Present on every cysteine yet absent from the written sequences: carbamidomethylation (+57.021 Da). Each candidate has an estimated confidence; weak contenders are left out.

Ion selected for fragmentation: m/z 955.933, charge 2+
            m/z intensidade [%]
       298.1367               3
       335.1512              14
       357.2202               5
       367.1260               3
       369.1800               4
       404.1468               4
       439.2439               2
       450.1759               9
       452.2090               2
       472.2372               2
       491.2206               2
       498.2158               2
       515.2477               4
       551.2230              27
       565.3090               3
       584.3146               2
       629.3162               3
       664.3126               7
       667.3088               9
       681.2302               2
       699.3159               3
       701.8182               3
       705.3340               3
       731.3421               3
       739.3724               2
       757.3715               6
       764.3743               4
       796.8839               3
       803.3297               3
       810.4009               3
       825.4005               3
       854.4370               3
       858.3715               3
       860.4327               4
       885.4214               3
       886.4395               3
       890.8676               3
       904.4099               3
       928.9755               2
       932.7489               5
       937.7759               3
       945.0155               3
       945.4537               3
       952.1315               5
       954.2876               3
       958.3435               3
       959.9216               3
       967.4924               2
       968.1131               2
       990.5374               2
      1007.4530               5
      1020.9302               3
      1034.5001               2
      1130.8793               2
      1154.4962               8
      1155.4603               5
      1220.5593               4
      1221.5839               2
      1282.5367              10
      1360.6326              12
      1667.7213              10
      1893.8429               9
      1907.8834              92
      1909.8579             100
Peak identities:
335.1512,y2+
450.1759,y3+
551.2230,y4+
664.3126,y5+
1007.4530,y8+
1154.4962,y9+
1282.5367,y10+
629.3162,b6+
757.3715,b7+
904.4099,b8+
1360.6326,b12+
890.8676,y15-NH3++
498.2158,b5-H2O+
739.3724,b7-H2O+
Best hit: LEGDTLQM[Oxidation]DDLITDCR
ID confidence: 0.90
Monoisotopic mass: 1909.8397 Da
Intensity explained: 24%

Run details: The biological source of the sample is Caulobacter vibrioides NA1000. The sample: strain: NA1000; material: whole cells. Proteins were digested with trypsin. Measured on timsTOF Pro.